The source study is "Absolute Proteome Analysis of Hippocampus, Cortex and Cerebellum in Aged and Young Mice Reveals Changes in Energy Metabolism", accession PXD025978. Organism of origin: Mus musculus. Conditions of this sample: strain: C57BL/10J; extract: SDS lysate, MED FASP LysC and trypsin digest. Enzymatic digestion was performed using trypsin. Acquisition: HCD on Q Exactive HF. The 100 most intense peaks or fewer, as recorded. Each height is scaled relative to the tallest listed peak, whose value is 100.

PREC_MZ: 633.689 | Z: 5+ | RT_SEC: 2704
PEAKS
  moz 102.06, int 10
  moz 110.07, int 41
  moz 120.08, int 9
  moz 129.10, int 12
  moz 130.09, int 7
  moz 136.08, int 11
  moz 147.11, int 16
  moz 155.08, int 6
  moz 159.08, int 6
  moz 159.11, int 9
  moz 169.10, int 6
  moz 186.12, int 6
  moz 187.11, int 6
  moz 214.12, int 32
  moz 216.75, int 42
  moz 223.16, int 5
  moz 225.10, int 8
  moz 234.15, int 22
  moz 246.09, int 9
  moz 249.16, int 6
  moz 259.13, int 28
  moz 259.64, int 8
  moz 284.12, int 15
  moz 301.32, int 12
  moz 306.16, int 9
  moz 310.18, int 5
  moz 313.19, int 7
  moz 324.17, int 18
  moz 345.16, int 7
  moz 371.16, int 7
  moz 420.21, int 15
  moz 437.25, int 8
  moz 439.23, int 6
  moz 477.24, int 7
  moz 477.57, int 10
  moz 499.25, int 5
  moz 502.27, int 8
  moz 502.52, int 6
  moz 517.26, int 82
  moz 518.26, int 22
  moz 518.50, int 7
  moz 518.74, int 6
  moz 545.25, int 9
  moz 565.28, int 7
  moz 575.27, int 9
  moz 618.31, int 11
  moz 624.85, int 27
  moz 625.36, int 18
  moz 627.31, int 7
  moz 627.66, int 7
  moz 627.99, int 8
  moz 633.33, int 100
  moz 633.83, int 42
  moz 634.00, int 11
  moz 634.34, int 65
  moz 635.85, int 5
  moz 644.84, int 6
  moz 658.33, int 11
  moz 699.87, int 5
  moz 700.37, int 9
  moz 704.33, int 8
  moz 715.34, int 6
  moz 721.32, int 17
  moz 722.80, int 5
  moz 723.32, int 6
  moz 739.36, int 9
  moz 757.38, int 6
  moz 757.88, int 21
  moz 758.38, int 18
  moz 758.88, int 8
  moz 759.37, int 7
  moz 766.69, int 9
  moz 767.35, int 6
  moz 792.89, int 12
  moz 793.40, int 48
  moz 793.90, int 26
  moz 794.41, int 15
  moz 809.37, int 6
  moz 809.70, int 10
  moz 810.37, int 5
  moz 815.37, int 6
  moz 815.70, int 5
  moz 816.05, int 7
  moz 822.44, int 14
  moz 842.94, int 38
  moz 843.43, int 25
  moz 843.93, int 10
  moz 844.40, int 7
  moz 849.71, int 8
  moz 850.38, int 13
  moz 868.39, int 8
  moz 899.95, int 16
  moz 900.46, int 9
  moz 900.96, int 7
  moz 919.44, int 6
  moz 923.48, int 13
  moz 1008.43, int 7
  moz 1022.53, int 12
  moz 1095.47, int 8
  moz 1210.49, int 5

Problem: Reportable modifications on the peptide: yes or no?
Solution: No reportable modification.

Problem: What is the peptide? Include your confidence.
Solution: VSHITFAHEVGHNFGSPHDSGTECTPGESK (confidence 99%)

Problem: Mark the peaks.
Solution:
102.06	immonium E
110.07	immonium H
120.08	immonium F
129.10	y_1-H2O+
130.09	y_1-NH3+
147.11	y_1+
159.11	a_2+
169.10	b_2-H2O+
187.11	b_2+
234.15	y_2+
259.13	y_5++
259.64	y_5++ isotope
284.12	int PGE
306.16	b_3-H2O+
324.17	b_3+
371.16	int PGES
420.21	y_4+
437.25	b_4+
439.23	b_12+++
477.24	b_13+++
477.57	b_13+++ isotope
499.25	y_5-H2O+
517.26	y_5+
518.26	y_5+ isotope
618.31	y_6+
658.33	b_12++
721.32	y_7+
722.80	y_14++
815.37	b_23+++
815.70	b_23+++ isotope
849.71	b_24+++
1008.43	y_10+
1095.47	y_11+
1210.49	y_12+